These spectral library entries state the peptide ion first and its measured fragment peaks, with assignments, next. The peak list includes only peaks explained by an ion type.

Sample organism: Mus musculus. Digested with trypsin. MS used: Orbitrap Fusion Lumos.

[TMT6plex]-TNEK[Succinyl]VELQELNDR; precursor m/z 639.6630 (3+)
102.055 : 9 (immonium E),
175.119 : 32 (y1+),
229.118 : 10 (internal VE),
230.170 : 22 (tag ion),
242.150 : 6 (internal LQ),
244.093 : 5 (internal NE),
258.108 : 6 (internal QE),
353.182 : 6 (internal ELQ-H2O),
371.192 : 7 (internal ELQ),
378.685 : 9 (y6-H2O++),
387.162 : 8 (y3-NH3+),
392.705 : 10 (b4-H2O++),
393.197 : 6 (b4-NH3++),
401.710 : 19 (b4++),
404.189 : 19 (y3+),
445.260 : 11 (b2+),
517.272 : 38 (y4+),
546.308 : 7 (a3+),
574.304 : 29 (b3+),
628.305 : 7 (y5-H2O+),
646.315 : 51 (y5+),
756.363 : 10 (y6-H2O+),
757.347 : 22 (y6-NH3+),
774.373 : 60 (y6+),
774.420 : 13 (a4+),
784.402 : 7 (b4-H2O+),
802.414 : 100 (b4+),
873.486 : 6 (a5+),
887.457 : 63 (y7+),
901.482 : 34 (b5+),
998.489 : 19 (y8-H2O+),
999.479 : 9 (y8-NH3+),
1002.529 : 6 (a6+),
1016.499 : 67 (y8+),
1030.524 : 48 (b6+),
1115.568 : 21 (y9+),
1143.608 : 6 (b7+)
Confidence: good

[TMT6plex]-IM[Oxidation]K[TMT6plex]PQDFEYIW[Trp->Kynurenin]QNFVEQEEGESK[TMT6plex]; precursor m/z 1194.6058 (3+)
120.081 : 15 (immonium F),
136.075 : 10 (immonium Y),
230.170 : 100 (tag ion),
315.259 : 32 (a1+),
343.254 : 21 (b1+),
376.275 : 41 (y1+),
463.307 : 45 (y2+),
592.350 : 9 (y3+),
594.346 : 25 (b6++),
649.372 : 42 (y4+),
667.881 : 11 (b7++),
732.402 : 47 (b8++),
778.414 : 36 (y5+),
783.550 : 24 (b3-CH4SO+),
813.934 : 33 (b9++),
870.477 : 15 (b10++),
870.976 : 19 (b10++ iso1),
889.446 : 12 (y6-H2O+),
907.456 : 30 (y6+),
965.513 : 12 (b11++),
1017.500 : 9 (y7-H2O+),
1018.490 : 19 (y7-NH3+),
1029.541 : 9 (b12++),
1035.513 : 26 (y7+),
1123.687 : 15 (b6-CH4SO+),
1146.547 : 12 (y8-H2O+),
1164.557 : 47 (y8+),
1187.686 : 11 (b6+),
1263.625 : 31 (y9+),
1270.757 : 10 (b7-CH4SO+),
1399.797 : 10 (b8-CH4SO+),
1410.695 : 17 (y10+),
1524.736 : 11 (y11+),
1525.741 : 13 (y11+ iso1),
1562.861 : 13 (b9-CH4SO+)
Confidence: good